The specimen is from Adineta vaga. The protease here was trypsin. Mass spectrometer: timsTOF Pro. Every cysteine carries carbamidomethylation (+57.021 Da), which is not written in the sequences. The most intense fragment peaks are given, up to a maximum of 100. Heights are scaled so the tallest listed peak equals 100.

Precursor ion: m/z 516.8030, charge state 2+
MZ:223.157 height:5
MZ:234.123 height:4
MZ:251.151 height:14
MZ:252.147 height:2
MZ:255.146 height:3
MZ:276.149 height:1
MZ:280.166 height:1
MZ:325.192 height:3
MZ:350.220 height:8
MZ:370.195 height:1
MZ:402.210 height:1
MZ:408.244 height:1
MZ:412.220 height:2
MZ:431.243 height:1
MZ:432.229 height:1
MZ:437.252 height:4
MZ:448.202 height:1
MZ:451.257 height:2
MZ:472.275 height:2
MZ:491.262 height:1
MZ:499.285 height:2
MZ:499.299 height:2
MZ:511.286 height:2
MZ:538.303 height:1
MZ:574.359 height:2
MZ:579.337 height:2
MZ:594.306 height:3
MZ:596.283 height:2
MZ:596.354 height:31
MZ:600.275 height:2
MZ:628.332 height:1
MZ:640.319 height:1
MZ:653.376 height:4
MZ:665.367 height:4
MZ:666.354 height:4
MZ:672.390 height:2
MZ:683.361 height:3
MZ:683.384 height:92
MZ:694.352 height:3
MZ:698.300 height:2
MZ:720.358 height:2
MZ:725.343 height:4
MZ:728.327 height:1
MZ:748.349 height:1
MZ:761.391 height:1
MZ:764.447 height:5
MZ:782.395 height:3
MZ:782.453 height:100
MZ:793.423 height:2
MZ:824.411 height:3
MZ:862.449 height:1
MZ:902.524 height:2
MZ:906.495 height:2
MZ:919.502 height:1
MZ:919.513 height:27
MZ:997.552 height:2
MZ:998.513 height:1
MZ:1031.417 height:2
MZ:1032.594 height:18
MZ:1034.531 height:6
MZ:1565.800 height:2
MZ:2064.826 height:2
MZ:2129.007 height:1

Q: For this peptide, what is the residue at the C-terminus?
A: Arginine (R)

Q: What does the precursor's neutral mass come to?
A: 1031.591 Da; that is (m/z − 1.00728) times 2.

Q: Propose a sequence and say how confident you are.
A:
  LHVSPLNPR [0.99]

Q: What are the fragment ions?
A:
a2	223.157
b2	251.151
y2-NH3	255.146
b3	350.220
int(SPLN)	412.220
b4	437.252
y8-H2O++	451.257
y4	499.299
y5	596.354
y6-NH3	666.354
y6	683.384
y7-H2O	764.447
y7	782.453
y8	919.513
parent	1032.594